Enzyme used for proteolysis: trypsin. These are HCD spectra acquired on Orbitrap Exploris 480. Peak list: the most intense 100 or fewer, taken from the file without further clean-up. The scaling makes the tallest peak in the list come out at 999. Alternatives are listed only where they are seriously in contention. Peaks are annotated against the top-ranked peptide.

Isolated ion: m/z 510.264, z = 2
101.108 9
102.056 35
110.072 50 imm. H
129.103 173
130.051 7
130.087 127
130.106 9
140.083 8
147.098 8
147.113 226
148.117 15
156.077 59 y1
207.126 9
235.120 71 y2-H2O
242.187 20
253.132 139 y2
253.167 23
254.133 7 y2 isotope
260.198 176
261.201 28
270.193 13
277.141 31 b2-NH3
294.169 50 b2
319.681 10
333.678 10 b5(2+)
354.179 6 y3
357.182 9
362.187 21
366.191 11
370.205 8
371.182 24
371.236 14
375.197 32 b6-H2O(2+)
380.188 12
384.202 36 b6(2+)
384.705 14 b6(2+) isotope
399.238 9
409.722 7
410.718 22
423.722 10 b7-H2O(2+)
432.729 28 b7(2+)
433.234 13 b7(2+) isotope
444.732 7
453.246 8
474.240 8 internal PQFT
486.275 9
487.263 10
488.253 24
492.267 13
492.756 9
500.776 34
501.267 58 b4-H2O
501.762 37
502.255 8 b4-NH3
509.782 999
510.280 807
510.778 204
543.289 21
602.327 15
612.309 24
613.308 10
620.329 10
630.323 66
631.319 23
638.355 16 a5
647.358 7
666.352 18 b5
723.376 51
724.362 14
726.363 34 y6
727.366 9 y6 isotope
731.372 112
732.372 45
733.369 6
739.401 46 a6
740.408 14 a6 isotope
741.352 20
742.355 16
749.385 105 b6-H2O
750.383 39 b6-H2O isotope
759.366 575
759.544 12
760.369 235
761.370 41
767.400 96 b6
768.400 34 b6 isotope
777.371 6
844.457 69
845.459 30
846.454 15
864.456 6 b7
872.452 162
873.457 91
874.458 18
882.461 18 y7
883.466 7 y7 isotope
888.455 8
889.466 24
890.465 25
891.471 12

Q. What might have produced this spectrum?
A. HRPQFTPH
Confidence: confident
Not ruled out: none found

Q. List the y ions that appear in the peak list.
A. y1, y2, y3, y6 and y7.

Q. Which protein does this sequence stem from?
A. Large ribosomal subunit protein uL13 (rplM, A0A6N7IMW5, Desulfofundulus thermobenzoicus), residues 41 to 48 (other genes whose proteins hold it: 1).